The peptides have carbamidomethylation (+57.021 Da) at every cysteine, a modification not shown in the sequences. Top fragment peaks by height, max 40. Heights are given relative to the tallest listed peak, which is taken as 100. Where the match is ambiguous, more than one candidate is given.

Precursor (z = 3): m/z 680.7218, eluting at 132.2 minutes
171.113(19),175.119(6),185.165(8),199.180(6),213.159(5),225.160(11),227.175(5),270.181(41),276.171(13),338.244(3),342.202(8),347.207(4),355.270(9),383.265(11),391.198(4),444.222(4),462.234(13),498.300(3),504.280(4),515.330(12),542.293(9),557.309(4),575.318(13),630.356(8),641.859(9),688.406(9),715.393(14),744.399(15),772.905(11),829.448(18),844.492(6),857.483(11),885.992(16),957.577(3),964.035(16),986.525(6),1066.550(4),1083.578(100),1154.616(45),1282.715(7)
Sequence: IGVLLDFKAPELNDQVLR - 0.99
Chemical formula: C93H154N24O27
Precursor mass error: +1.0 ppm
Bonds covered: 15 of 17
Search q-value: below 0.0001
Taxon: Aquifex aeolicus
Measured neutral mass: 2039.144 Da
Stretches of unproven order: Q15-L17
Matched peaks:
171.113(19) [b2+],175.119(6) [y1+],185.165(8) [VL-CO internal],199.180(6) [LL-CO internal],213.159(5) [VL internal],225.160(11) [none],227.175(5) [LL internal],270.181(41) [b3+],276.171(13) [FK internal],338.244(3) [none],342.202(8) [LLD internal],347.207(4) [FKA internal],355.270(9) [a4+],383.265(11) [b4+],391.198(4) [DFK internal],444.222(4) [none],462.234(13) [DFKA internal],498.300(3) [y4-NH3+],504.280(4) [LDFK internal],515.330(12) [y4+],542.293(9) [y9++],557.309(4) [none],575.318(13) [none],630.356(8) [y5+],641.859(9) [y11++],688.406(9) [none],715.393(14) [y12++],744.399(15) [y6+],772.905(11) [y13++],829.448(18) [y14++],844.492(6) [none],857.483(11) [y7+],885.992(16) [y15++],957.577(3) [b9+],964.035(16) [y17++],986.525(6) [y8+],1066.550(4) [y9-NH3+],1083.578(100) [y9+],1154.616(45) [y10+],1282.715(7) [y11+]

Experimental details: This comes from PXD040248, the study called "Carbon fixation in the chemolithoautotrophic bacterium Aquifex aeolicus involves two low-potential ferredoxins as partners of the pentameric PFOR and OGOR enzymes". Sample: Aquifex aeolicus. Experimental condition: strain: VF5; material: cells; medium: SME mineral medium with H2/CO2 and thiosulfate; time: late exponential phase; extract: soluble fraction. Digestion enzyme: trypsin. MS instrument: Q Exactive | fragmentation: HCD.